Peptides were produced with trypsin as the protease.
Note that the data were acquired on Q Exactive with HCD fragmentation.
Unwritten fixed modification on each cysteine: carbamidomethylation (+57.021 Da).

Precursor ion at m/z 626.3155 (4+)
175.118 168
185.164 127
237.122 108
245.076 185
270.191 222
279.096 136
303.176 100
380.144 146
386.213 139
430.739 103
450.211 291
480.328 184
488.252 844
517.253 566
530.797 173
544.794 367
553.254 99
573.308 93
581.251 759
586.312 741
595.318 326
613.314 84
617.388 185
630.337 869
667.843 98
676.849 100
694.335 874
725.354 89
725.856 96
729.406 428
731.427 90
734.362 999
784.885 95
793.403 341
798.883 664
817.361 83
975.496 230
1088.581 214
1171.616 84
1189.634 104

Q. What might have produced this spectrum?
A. RIPIHNEDITYDELVLMM[Oxidation]QR
Certainty: probable, 95%

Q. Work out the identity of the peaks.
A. [(175.118, "y1"), (303.176, "y2"), (450.211, "y3"), (581.251, "y4"), (694.335, "y5"), (793.403, "y6"), (270.191, "b2"), (480.328, "b4"), (617.388, "b5"), (731.427, "b6"), (430.739, "b7(2+)"), (975.496, "b8"), (488.252, "b8(2+)"), (1088.581, "b9"), (544.794, "b9(2+)"), (1189.634, "b10"), (595.318, "b10(2+)"), (676.849, "b11(2+)"), (734.362, "b12(2+)"), (798.883, "b13(2+)"), (386.213, "y3-64"), (517.253, "y4-64"), (630.337, "y5-64"), (729.406, "y6-64"), (1171.616, "b10-18"), (586.312, "b10-18(2+)"), (667.843, "b11-18(2+)"), (725.354, "b12-18(2+)"), (725.856, "b12-17(2+)"), (245.076, "internal-ED"), (279.096, "internal-YD"), (380.144, "internal-TYD")]

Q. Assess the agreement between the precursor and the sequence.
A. The theoretical value, m/z 626.3174, yields a relative error of -3.1 ppm.